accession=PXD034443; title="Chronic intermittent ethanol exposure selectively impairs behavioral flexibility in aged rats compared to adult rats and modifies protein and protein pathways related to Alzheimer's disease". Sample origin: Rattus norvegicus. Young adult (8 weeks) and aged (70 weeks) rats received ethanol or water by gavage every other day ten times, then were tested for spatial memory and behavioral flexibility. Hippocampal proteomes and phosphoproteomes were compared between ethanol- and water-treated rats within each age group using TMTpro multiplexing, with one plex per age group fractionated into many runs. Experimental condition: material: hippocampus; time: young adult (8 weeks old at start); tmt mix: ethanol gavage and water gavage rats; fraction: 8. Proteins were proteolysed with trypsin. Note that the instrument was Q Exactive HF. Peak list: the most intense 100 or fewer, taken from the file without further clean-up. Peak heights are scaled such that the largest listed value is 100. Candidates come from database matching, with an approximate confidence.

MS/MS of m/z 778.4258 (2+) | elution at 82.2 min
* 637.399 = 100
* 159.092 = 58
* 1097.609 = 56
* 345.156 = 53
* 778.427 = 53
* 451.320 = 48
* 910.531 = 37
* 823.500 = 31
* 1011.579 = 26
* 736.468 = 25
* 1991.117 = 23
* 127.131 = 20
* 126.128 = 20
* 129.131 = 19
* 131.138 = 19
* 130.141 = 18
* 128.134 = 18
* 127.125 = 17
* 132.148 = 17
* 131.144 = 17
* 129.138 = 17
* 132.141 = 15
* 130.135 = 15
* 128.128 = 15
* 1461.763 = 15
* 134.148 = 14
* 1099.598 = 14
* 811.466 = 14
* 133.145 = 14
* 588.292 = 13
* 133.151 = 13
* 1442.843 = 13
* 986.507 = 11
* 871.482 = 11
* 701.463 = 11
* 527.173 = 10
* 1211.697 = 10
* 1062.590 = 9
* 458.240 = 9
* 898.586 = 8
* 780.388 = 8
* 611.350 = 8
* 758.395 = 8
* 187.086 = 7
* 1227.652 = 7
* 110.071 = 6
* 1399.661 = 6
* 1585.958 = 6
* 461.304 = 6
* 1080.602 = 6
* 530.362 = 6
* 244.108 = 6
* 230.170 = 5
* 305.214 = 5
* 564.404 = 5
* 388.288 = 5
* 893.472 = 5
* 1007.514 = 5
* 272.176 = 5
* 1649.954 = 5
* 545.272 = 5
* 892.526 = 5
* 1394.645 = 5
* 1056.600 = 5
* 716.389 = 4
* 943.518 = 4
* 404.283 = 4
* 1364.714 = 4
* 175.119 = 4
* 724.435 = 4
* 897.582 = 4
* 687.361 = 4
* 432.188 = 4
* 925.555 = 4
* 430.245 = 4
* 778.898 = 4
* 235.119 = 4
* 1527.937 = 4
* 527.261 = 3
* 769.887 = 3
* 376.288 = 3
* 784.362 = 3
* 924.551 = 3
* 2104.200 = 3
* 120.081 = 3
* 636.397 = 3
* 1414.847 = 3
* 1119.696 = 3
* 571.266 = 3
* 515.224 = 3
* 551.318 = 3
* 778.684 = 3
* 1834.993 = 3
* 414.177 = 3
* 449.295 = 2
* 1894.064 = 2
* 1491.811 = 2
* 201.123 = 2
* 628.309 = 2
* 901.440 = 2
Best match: TGWISTSSVWK[TMTpro] - secure, 99%
PTMs: a TMTpro tag on K11 | Chemical formula: C66[13C]7H111N15[15N]2O20 | Precursor error: +0.2 ppm | Taxon: Rattus norvegicus | Precursor neutral mass: 1554.837 Da | Residues whose order the peaks leave open: T1-W3
Fragment ions: 126.128 = tag reporter, 127.125 = tag reporter, 127.131 = tag reporter, 128.128 = tag reporter, 128.134 = tag reporter, 129.131 = tag reporter, 129.138 = tag reporter, 130.135 = tag reporter, 130.141 = tag reporter, 131.138 = tag reporter, 131.144 = tag reporter, 132.141 = tag reporter, 132.148 = tag reporter, 133.145 = tag reporter, 133.151 = tag reporter, 134.148 = tag reporter, 159.092 = imm(W), 201.123 = IS internal, 244.108 = GW internal, 305.214 = cleaved tag, 345.156 = b3+, 430.245 = a4+, 451.320 = y1+, 458.240 = b4+, 527.261 = b5-H2O+, 545.272 = b5+, 628.309 = b6-H2O+, 637.399 = y2+, 736.468 = y3+, 778.427 = parent++, 823.500 = y4+, 892.526 = y5-H2O+, 901.440 = b9-H2O+, 910.531 = y5+, 1011.579 = y6+, 1080.602 = y7-H2O+, 1211.697 = y8+